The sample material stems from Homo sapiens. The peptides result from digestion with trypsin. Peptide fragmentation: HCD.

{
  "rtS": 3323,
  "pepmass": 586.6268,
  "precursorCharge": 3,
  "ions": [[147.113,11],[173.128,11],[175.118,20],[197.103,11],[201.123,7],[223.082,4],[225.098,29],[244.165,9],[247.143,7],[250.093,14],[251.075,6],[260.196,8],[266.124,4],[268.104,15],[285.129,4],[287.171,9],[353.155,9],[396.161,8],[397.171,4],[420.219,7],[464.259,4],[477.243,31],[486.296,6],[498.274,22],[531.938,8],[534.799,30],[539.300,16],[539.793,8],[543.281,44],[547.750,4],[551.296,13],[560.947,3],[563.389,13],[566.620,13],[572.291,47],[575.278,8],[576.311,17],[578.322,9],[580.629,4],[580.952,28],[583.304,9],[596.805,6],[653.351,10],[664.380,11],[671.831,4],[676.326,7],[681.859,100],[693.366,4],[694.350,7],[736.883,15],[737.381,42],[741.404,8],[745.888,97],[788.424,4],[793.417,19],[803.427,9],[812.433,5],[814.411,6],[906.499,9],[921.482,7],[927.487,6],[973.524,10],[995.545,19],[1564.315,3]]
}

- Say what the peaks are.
  173.128 int LS-28; 175.118 y1; 201.123 int LS; 250.093 b2-18; 266.124 int HQ; 268.104 b2; 396.161 b3; 464.259 y4; 539.300 y9^2; 543.281 y14^3; 547.750 b9^2; 551.296 y5; 580.629 precursor-18^3; 580.952 precursor-17^3; 596.805 y10^2; 653.351 y11^2; 664.380 y6; 681.859 y12^2; 736.883 y13-18^2; 737.381 y13-17^2; 745.888 y13^2; 793.417 y7; 814.411 y14^2; 921.482 y8

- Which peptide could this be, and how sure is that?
  (carb)-SHQGLDRQELSFAAR
Probability correct: 0.99